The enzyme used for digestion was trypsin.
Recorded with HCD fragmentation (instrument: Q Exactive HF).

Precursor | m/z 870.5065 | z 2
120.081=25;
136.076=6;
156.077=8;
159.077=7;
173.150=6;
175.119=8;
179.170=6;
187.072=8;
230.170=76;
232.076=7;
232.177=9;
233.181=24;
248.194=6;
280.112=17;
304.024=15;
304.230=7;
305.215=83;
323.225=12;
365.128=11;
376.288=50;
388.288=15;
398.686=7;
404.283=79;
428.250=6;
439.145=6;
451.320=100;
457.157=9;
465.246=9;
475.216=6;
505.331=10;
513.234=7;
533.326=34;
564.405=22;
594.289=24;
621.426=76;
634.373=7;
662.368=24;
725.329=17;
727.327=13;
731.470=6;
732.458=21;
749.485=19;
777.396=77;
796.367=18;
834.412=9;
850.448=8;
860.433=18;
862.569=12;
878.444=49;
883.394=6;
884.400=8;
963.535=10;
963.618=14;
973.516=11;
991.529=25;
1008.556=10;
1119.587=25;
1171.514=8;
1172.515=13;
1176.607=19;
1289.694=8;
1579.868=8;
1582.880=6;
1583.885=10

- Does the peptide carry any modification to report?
  Yes: a TMTpro tag on the N-terminus and a TMTpro tag on K10.

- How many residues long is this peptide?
  The peptide is 10 residues long.

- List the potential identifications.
  (tmtpro)-VEEDTLQGLK(tmtpro) [99%]

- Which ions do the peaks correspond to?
  whole tag = 305.215 | a1 = 376.288 | b1 = 404.283 | y1 = 451.320 | a2 = 505.331 | b2 = 533.326 | y2 = 564.405 | y3 = 621.426 | a3 = 634.373 | b3 = 662.368 | y4-H2O = 731.470 | y4-NH3 = 732.458 | y4 = 749.485 | b4 = 777.396 | a5 = 850.448 | b5-H2O = 860.433 | y5 = 862.569 | b5 = 878.444 | a6 = 963.535 | y6 = 963.618 | b6-H2O = 973.516 | b6 = 991.529 | b7 = 1119.587 | b8 = 1176.607 | b9 = 1289.694

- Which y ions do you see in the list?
  y1, y2, y3, y4, y5 and y6.

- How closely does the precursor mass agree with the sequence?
  +1.3 ppm, based on a calculated m/z of 870.5054.

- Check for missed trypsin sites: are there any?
  Zero missed sites.